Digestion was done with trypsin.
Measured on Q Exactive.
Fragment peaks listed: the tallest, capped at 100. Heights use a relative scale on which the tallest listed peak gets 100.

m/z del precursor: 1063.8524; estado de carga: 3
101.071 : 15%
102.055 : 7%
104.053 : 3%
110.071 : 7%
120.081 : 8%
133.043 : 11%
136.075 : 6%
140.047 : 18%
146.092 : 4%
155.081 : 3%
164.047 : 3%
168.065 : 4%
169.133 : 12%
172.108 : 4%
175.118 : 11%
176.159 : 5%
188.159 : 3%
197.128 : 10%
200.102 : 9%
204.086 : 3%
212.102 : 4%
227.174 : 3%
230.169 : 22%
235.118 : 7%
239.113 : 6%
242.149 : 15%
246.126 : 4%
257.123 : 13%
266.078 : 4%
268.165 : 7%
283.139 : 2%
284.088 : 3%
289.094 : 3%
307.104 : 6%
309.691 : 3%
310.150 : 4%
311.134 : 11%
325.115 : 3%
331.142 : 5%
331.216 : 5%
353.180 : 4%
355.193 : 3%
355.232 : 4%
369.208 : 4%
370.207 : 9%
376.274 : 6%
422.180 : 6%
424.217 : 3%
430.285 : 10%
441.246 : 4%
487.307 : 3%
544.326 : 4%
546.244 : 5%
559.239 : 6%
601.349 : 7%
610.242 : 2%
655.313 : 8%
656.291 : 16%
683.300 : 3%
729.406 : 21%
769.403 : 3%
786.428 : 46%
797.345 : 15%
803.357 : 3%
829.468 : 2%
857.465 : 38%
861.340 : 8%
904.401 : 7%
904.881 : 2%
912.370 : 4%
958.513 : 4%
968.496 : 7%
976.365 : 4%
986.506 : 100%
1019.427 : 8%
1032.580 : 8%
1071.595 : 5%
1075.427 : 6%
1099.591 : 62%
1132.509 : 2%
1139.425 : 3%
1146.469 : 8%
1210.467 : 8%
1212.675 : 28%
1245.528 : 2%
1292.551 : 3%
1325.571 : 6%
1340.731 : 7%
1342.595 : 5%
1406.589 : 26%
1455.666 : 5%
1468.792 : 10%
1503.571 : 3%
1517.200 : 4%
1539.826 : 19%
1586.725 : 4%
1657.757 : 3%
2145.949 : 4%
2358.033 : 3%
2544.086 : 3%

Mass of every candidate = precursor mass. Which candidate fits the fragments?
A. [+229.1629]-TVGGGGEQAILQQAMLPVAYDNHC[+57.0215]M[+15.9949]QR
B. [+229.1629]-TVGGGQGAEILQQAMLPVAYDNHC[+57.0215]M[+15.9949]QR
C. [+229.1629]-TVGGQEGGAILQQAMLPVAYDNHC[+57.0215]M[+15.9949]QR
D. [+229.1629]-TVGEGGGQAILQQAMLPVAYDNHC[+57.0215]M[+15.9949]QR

Answer: B
For the b and y ions, the match counts are 18 for A, 21 for B, 17 for C and 16 for D.

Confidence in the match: secure
Fragment matches: 986.51 [b9], 1099.59 [b10], 786.43 [b7], 857.47 [b8], 1212.68 [b11], 1406.59 [y11], 230.17 [tag ion], 729.41 [b6], 1539.83 [b14], 101.07 [immonium Q], 242.15 [internal LQ], 797.35 [y6-CH4SO], 257.12 [internal QQ], 169.13 [internal PV-CO], 175.12 [y1], 133.04 [immonium C(cam)], 1468.79 [b13], 430.29 [b2], 197.13 [internal PV], 370.21 [internal LQQ], 200.10 [internal QA], 1146.47 [y9-CH4SO], 1210.47 [y9], 861.34 [y6], 102.06 [immonium E], 968.50 [b9-H2O], 268.17 [internal PVA], 110.07 [immonium H], 601.35 [b5], 1340.73 [b12], 136.08 [immonium Y], 1075.43 [y8-CH4SO], 331.14 [internal QAM], 1071.60 [a10], 331.22 [b1], 1342.60 [y11-CH4SO], 546.24 [y4-CH4SO], 1455.67 [y12-CH4SO], 544.33 [b4], 912.37 [y7-CH4SO], 976.37 [y7], 355.23 [internal ILQ], 441.25 [internal LQQA], 958.51 [a9], 172.11 [internal QA-CO], 683.30 [y5-CH4SO], 769.40 [b7-NH3], 487.31 [b3], 227.17 [internal IL], 1657.76 [y14-CH4SO], 1139.43 [y8], 104.05 [immonium M], 610.24 [y4], 829.47 [a8]